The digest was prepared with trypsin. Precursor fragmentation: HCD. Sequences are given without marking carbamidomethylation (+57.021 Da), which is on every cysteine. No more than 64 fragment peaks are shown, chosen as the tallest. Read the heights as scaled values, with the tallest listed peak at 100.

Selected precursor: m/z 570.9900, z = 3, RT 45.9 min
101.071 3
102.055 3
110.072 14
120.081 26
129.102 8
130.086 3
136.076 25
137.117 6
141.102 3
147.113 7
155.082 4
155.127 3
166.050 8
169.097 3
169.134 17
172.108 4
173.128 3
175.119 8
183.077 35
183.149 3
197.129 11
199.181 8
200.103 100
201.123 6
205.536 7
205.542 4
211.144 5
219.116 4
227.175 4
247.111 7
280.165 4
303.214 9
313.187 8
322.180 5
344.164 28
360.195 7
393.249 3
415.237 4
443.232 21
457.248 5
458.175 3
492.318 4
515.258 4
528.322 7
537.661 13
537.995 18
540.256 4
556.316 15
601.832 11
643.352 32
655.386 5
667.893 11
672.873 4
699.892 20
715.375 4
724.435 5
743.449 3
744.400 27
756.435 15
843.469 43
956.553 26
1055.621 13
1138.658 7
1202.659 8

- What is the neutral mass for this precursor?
  The neutral mass is 1709.948 Da, from (m/z − 1.00728) × 3.

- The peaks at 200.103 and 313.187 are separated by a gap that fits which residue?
  The separation is 113.084, consistent with leucine or isoleucine (L/I) at residue mass 113.084.

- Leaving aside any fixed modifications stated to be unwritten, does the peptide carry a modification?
  Yes. What should be reported: oxidation on M6.

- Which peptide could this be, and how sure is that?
  #1 AQLPVM[+15.9949]VIVTPQDRK (secure)

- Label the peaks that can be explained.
  147.113 is y1 | 303.214 is y2 | 643.352 is y5 | 322.180 is y5++ | 744.400 is y6 | 843.469 is y7 | 956.553 is y8 | 1055.621 is y9 | 1202.659 is y10 | 601.832 is y10++ | 699.892 is y12++ | 756.435 is y13++ | 200.103 is b2 | 313.187 is b3 | 129.102 is y1-H2O | 130.086 is y1-NH3 | 1138.658 is y10-CH4SO | 667.893 is y12-CH4SO++ | 724.435 is y13-CH4SO++ | 183.077 is b2-NH3 | 172.108 is a2 | 169.134 is int(PV-CO) | 173.128 is int(VT-CO) | 183.149 is int(LP-CO) | 197.129 is int(PV) | 201.123 is int(VT) | 211.144 is int(LP) | 219.116 is int(VM[+15.9949]-CO) | 247.111 is int(VM[+15.9949]) | 344.164 is int(PVM[+15.9949]) | 360.195 is int(M[+15.9949]VI) | 443.232 is int(PVM[+15.9949]V) | 457.248 is int(LPVM[+15.9949]) | 556.316 is int(PVM[+15.9949]VI) | 655.386 is int(PVM[+15.9949]VIV) | 101.071 is imm(Q)

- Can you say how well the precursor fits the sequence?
  The m/z should be 570.9906 in theory, so the error is -1.0 ppm.